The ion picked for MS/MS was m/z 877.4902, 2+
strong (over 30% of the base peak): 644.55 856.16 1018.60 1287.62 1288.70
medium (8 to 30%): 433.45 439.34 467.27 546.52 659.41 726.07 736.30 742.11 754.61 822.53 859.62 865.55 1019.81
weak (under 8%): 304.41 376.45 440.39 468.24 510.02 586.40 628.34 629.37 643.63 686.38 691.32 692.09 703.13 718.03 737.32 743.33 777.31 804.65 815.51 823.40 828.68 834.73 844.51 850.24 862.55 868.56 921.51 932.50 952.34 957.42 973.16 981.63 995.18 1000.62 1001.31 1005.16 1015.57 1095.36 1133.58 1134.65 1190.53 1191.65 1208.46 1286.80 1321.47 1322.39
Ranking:
* FVGYPGDPVYLLGK(+229.16), probability 99%
PTMs: a TMT 6/10/11-plex tag on K14
Calculated mass: 1752.9653 Da
Precursor mass error: +0.3 ppm
Share of listed intensity explained: 67%
Backbone bonds with an ion: 11 of 13
Taxon: Mus musculus
Stretches of unproven order: F1-V2, P5-G6
Fragment annotation: 644.55: y(10)++, 1287.62: y(10), 1288.70: y(10) isotope, 1018.60: y(7), 754.61: y(12)++, 439.34: a(4), 736.30: b(7), 433.45: y(2), 546.52: y(3), 467.27: b(4), 726.07: y(11)++, 659.41: y(4), 822.53: y(5), 868.56: p-H2O++, 376.45: y(1), 737.32: b(7) isotope, 1000.62: y(7)-H2O, 823.40: y(5) isotope, 1208.46: b(11), 932.50: b(9), 510.02: y(7)++, 921.51: y(6), 1133.58: y(8), 815.51: b(8)-H2O, 468.24: b(4) isotope

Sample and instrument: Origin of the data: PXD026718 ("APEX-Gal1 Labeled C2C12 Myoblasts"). Source species: Mus musculus. Experimental condition: strain: C2C12; material: myoblast cells; treatment: APEX-galectin-1 proximity labeling; extract: streptavidin enrichment of biotinylated proteins. Digestion enzyme: trypsin. Spectra from Orbitrap Fusion, fragmentation method CID. The fragment scans are low resolution (about ±0.5 m/z).